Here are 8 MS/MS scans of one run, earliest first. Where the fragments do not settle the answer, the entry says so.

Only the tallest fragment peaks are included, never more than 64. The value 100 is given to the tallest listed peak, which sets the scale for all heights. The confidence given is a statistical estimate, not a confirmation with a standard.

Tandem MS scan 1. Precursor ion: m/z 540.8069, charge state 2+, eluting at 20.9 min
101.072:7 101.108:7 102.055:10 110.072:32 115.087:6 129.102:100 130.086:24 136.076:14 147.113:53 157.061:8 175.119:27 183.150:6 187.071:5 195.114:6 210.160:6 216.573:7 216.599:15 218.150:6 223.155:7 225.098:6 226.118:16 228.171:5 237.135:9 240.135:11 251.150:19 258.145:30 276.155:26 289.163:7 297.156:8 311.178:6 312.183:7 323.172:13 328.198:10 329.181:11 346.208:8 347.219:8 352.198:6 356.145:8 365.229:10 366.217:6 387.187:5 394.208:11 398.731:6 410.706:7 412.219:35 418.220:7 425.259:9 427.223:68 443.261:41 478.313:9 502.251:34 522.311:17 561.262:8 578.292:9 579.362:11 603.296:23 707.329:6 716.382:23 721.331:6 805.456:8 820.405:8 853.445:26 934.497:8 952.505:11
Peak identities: none made
Candidates, best first: no confident match
Neutral mass: 1079.599 Da

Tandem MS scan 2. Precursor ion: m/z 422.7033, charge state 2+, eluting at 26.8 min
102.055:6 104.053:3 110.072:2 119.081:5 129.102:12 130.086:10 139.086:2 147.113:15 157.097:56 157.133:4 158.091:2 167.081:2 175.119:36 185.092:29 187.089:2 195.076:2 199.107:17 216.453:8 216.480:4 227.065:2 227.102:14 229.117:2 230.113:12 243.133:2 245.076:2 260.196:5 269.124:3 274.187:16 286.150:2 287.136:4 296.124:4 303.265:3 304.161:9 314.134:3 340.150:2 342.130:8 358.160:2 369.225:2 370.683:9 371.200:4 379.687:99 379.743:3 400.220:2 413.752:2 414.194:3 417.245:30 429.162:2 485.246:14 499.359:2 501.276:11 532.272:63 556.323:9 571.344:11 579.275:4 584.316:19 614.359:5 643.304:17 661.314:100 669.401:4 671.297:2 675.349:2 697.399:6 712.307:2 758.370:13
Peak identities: none made
Candidates, best first: no confident match
Neutral mass: 843.392 Da
Seems to contain ions of: SPEDLER, charge 2, m/z 423.20; its peaks: y1 at 175.119; b2 at 185.092; y2 at 304.161; b3 at 314.134; y3 at 417.245; b4 at 429.162; y4 at 532.272; y5 at 661.314; y6 at 758.370

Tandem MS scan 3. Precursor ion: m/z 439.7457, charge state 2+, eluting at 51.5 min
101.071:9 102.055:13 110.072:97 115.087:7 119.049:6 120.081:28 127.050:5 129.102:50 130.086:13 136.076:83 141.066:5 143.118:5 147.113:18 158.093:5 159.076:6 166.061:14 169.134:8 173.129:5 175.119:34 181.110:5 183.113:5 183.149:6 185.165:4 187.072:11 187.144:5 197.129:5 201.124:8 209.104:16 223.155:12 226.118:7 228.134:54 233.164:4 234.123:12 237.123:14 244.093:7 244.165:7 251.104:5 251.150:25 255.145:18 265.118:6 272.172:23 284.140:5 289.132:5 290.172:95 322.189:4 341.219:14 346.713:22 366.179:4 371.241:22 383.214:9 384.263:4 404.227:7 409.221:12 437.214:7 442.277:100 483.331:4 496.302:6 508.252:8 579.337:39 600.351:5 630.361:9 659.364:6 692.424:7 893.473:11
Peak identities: none made
Candidates, best first: unknown
Neutral mass: 877.477 Da

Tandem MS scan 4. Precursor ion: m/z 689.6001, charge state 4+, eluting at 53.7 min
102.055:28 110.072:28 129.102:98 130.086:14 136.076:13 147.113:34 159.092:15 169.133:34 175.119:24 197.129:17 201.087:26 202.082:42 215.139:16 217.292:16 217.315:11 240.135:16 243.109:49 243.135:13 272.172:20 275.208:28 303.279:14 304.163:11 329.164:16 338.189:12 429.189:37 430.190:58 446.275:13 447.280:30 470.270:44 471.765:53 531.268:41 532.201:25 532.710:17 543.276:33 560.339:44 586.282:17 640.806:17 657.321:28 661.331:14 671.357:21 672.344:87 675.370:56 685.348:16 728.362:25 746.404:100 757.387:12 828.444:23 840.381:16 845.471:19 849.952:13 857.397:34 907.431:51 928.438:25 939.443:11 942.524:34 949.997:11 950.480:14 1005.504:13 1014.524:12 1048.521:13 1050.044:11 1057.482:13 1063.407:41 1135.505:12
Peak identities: none made
Candidates, best first: unidentified
Neutral mass: 2754.371 Da

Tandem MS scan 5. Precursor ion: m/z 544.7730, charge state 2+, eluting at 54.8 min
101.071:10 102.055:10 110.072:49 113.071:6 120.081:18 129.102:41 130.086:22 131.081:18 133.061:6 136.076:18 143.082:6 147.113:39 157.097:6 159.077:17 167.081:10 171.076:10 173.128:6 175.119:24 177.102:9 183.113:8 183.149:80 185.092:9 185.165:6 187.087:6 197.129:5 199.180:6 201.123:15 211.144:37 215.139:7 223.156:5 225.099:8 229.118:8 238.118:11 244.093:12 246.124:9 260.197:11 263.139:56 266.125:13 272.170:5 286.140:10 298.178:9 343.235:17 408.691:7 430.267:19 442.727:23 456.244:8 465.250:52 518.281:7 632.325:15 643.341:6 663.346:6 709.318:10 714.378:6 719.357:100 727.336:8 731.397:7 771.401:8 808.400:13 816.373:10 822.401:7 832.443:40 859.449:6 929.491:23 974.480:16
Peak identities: none made
Candidates, best first: unidentified
Neutral mass: 1087.531 Da

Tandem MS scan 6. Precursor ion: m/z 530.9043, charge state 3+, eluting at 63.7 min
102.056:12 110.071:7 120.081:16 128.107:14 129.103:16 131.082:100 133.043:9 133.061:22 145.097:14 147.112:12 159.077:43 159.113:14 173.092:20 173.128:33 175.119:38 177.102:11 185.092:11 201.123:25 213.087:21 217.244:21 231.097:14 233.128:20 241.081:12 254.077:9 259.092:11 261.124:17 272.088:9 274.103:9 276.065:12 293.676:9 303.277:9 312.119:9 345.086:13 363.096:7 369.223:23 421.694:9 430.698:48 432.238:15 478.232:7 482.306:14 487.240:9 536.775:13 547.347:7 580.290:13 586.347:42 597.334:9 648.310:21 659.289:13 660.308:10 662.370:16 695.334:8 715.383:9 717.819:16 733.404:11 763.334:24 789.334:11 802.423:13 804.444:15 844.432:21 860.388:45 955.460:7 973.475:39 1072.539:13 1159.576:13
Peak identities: none made
Candidates, best first: none found
Neutral mass: 1589.691 Da

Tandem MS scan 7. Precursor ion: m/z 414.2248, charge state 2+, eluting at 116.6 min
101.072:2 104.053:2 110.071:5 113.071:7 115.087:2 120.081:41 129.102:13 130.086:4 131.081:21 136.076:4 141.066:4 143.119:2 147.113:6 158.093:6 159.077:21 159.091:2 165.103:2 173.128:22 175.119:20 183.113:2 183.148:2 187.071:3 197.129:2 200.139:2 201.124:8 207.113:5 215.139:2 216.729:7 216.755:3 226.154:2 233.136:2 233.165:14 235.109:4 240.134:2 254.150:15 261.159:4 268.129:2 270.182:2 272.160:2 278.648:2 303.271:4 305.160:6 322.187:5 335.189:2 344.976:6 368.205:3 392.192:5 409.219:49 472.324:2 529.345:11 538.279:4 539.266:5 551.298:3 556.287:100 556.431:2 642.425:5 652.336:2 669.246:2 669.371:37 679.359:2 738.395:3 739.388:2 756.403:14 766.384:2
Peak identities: Imm-F at 120.081; a2 at 131.081; b2-H2O at 141.066; y1-NH3 at 158.093; b2 at 159.077; int. SL-CO at 173.128; y1 at 175.119; int. SL-H2O at 183.113; int. SL at 201.124; int. FS-CO at 207.113; int. LF-CO at 233.165; int. FS at 235.109; b3-H2O at 254.150; int. LF at 261.159; b3 at 272.160; y4++ at 278.648; y2-NH3 at 305.160; y2 at 322.187; y5++ at 335.189; y3-NH3 at 392.192; y3 at 409.219; y4-H2O at 538.279; y4-NH3 at 539.266; y4 at 556.287; y5 at 669.371; y6-H2O at 738.395; y6 at 756.403
Candidates, best first: {"ASLFSFR": "90%"}
Molecular formula: C39H58N10O10 | Neutral mass: 826.435 Da

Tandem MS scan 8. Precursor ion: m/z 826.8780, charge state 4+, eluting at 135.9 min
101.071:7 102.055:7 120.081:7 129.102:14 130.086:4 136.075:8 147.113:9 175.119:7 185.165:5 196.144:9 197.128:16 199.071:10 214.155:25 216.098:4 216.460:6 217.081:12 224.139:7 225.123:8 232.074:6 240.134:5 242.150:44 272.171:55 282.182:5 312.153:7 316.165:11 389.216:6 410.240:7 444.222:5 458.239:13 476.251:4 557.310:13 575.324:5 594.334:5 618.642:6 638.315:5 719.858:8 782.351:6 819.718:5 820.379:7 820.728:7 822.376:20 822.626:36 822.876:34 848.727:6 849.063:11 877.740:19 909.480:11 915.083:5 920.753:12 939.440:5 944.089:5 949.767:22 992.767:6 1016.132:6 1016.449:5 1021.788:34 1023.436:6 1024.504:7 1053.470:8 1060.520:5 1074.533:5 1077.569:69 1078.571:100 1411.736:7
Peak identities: a1 at 101.071; Imm-E at 102.055; Imm-F at 120.081; Imm-Y at 136.075; y1 at 175.119; int. SE-H2O at 199.071; a2 at 214.155; int. SE at 217.081; b2-H2O at 224.139; b2-NH3 at 225.123; b2 at 242.150; y2 at 272.171; b3-NH3 at 312.153; y15+++ at 618.642; y20+++ at 819.718; p-H2O++++ at 822.376; p-NH3++++ at 822.626; p-NH3++++ isotope at 822.876; y21+++ at 848.727; y21+++ isotope at 849.063; y22+++ at 877.740; y23+++ at 920.753; y24+++ at 949.767; y25+++ at 992.767; y26+++ at 1021.788
Candidates, best first: {"QLSESESSLEMDDERYFNEMSAQGLRPR": "90%"}
Molecular formula: C136H214N40O52S2 | Source protein: Coiled-coil domain-containing protein 6 (CCDC6, Q16204) | Neutral mass: 3303.483 Da
Another precursor seems to contribute: IQFSVPAPPSQLDPR, charge 2, m/z 826.45; its peaks: b3 at 389.216; b4 at 476.251; b5 at 575.324; y8 at 909.480; y10 at 1077.569

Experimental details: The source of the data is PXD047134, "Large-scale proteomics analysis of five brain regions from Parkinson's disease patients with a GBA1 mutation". The origin of the sample is Homo sapiens. The proteins had been digested by trypsin. Peptides were fragmented with HCD and the spectra were recorded on Q Exactive HF.